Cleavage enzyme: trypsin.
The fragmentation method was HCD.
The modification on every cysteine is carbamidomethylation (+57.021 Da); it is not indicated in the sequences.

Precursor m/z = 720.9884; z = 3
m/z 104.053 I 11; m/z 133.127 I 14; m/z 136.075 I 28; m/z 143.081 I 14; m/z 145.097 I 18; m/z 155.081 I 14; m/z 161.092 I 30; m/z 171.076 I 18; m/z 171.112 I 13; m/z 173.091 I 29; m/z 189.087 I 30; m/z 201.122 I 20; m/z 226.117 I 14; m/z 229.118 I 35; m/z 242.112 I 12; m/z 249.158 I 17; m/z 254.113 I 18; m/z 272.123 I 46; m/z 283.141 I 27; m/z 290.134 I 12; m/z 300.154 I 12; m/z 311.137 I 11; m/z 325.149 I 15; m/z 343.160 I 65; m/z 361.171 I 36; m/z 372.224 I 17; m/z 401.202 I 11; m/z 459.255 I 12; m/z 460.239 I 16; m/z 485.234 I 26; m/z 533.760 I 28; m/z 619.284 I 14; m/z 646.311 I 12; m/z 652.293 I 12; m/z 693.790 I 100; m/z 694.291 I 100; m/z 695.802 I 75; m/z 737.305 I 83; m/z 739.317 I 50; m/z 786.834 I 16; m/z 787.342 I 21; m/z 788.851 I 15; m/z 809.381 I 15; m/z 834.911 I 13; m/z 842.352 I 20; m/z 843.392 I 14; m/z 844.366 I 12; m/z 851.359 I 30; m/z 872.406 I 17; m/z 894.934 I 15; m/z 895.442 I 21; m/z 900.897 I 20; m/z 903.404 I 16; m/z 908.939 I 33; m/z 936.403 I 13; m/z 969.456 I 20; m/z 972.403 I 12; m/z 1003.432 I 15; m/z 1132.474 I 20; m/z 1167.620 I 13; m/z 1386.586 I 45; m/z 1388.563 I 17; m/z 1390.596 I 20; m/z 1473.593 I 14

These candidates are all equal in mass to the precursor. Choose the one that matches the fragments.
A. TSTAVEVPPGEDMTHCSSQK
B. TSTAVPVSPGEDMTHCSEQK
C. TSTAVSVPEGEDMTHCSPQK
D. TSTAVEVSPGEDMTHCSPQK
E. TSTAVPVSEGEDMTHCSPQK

Option D, TSTAVEVSPGEDMTHCSPQK. Count of matched b and y ions: 10 for A, 7 for B, 10 for C, 14 for D and 10 for E.

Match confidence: firm
Ions assigned: 694.291 -> y12++ isotope, 693.790 -> y12++, 737.305 -> y13++, 343.160 -> b4-H2O, 739.317 -> y6-NH3, 272.123 -> b3-H2O, 1386.586 -> y12, 361.171 -> b4, 229.118 -> internal-VE, 189.087 -> b2, 851.359 -> y15++, 161.092 -> a2, 173.091 -> internal-TA, 787.342 -> y14++ isotope, 842.352 -> y15-H2O++, 900.897 -> y16++, 201.122 -> internal-VE-CO, 171.076 -> b2-H2O, 145.097 -> internal-TA-CO, 372.224 -> y3, 460.239 -> b5, 786.834 -> y14++, 226.117 -> internal-PQ, 155.081 -> internal-PG, 1473.593 -> y13, 619.284 -> y5, 171.112 -> internal-AV, 459.255 -> y4, 290.134 -> b3, 242.112 -> internal-SPG, 300.154 -> internal-AVE, 104.053 -> imm M, 401.202 -> internal-TAVE